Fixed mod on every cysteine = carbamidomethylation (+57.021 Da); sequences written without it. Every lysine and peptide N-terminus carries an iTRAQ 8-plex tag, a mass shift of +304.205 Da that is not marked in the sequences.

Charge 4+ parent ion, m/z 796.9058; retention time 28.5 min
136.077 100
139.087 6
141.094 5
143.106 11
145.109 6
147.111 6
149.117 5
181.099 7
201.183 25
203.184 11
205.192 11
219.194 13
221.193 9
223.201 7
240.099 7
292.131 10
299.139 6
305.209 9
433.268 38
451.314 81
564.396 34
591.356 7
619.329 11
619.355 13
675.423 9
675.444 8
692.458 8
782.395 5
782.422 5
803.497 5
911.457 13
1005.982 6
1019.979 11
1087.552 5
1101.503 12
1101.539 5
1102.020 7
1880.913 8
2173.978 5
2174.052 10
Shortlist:
- QWYETNTPGIRDDSAYYQQIK (confident, 99%)
Theoretical neutral mass: 3183.6087 Da
Precursor error: -4.6 ppm
Matched intensity: 64%
Backbone bonds with an ion: 10 of 20
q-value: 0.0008
Protein: Keratin, type I cytoskeletal 20 (KRT20, A0ABI8A8U2)
Location: 110-130
Precursor neutral mass: 3183.594 Da
Assignments: immonium Y (136.077) | int YQ (292.131) | tag ion (305.209) | b1 (433.268) | y1 (451.314) | y2 (564.396) | a2 (591.356) | b2 (619.355) | y3-NH3 (675.444) | y3 (692.458) | b3 (782.422) | y4-NH3 (803.497) | b4 (911.457) | b15 2+ (1019.979) | b16 2+ (1101.539) | b13 (1880.913)

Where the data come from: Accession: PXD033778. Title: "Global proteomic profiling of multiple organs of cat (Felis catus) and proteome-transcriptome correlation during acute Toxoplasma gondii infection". Origin (species): Felis catus. Sample details: time: 7 days post-infection. Digested with trypsin. MS/MS acquired on TripleTOF 5600.